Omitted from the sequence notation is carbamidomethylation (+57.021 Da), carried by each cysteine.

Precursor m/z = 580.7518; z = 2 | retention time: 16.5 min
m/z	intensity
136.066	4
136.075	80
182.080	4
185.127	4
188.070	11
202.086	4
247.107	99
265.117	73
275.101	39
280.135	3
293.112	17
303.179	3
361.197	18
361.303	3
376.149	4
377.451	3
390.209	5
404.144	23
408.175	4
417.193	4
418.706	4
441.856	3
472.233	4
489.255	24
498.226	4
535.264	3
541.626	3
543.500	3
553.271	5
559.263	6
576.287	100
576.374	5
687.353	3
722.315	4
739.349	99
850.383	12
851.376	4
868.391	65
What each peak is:
* 576.29 = y4
* 739.35 = y5
* 136.08 = immonium Y
* 265.12 = a2
* 868.39 = y6
* 275.10 = b2-H2O
* 489.26 = y3
* 404.14 = b3-H2O
* 361.20 = y2
* 293.11 = b2
* 850.38 = y6-H2O
* 559.26 = y4-NH3
* 472.23 = y3-NH3
* 280.14 = y4-NH3²⁺
* 535.26 = internal YSQR
Shortlist:
- EYEYSQRW | 99%
Chemical formula: C53H69N13O17; Calculated mass: 1159.4934 Da; Error: -3.8 ppm; Explained intensity: 75%; Bond coverage: 5 of 7; Source protein: Splicing factor, proline- and glutamine-rich (Sfpq, Q8VIJ6); Location: 479-486; Protein's organism: Mus musculus; Neutral mass: 1159.489 Da

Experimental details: Taxonomy: Mus musculus. Sample details: strain: HEK293T (expression host); material: purified recombinant ADAMTSL2-Myc-6xHis protein. The peptides result from digestion with chymotrypsin. Tandem mass spectra were obtained on Q Exactive by means of HCD fragmentation.